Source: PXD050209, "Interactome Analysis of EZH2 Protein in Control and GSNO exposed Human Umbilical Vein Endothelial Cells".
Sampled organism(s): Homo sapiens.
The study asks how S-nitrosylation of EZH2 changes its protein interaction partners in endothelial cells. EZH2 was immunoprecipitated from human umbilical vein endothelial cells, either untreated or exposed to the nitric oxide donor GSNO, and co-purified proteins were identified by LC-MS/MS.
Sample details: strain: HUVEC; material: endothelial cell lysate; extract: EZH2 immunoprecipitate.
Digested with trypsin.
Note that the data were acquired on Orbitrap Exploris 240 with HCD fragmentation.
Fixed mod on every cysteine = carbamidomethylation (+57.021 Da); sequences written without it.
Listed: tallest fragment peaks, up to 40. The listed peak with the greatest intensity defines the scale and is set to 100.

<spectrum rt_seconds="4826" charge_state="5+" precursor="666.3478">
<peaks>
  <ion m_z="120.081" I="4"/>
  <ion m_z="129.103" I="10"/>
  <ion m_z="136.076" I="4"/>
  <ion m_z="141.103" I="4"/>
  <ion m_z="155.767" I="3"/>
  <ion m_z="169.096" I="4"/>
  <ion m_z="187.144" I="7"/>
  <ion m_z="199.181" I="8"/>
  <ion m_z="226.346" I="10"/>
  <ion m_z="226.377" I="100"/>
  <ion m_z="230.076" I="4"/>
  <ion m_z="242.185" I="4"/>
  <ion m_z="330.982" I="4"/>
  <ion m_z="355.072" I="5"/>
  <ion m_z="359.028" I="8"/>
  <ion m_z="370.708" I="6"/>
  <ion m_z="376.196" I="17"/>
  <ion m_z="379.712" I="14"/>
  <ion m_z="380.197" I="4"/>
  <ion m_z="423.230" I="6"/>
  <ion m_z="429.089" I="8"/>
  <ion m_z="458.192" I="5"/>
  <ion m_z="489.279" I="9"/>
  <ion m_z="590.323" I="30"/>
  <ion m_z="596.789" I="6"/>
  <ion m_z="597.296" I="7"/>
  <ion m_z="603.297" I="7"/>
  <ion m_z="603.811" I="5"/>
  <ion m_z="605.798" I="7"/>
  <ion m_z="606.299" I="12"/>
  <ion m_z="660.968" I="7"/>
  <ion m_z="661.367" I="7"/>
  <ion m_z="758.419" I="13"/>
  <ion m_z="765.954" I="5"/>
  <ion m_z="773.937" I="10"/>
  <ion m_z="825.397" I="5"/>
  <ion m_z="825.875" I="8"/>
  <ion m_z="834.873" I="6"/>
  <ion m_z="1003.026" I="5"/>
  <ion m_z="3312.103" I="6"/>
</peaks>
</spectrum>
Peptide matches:
1) IITHPNFN[+0.9840]GNTLDN[+0.9840]DIM[+15.9949]LIKLSSPATLNSR, 45%
2) IITHPN[+0.9840]FNGNTLDNDIM[+15.9949]LIKLSSPATLNSR selected as M+1, 15%
3) IITHPNFNGNTLDN[+0.9840]DIM[+15.9949]LIKLSSPATLNSR selected as M+1, 10%
4) IITHPN[+0.9840]FNGNTLDN[+0.9840]DIM[+15.9949]LIKLSSPATLNSR, 10%
Neutral mass: 3326.703 Da
Peaks accounted for (best match): immonium F 120.08; a(2) 199.18; y(7)-H2O++ 370.71; y(3) 376.20; y(7)++ 379.71; y(8)++ 423.23; y(4) 489.28; y(5) 590.32; b(11)-H2O++ 596.79; b(11)-H2O++ isotope 597.30; b(11)++ 605.80; y(6) 661.37; y(7) 758.42; y(14)++ 773.94; b(15)-H2O++ 825.88; b(15)++ 834.87; y(18)++ 1003.03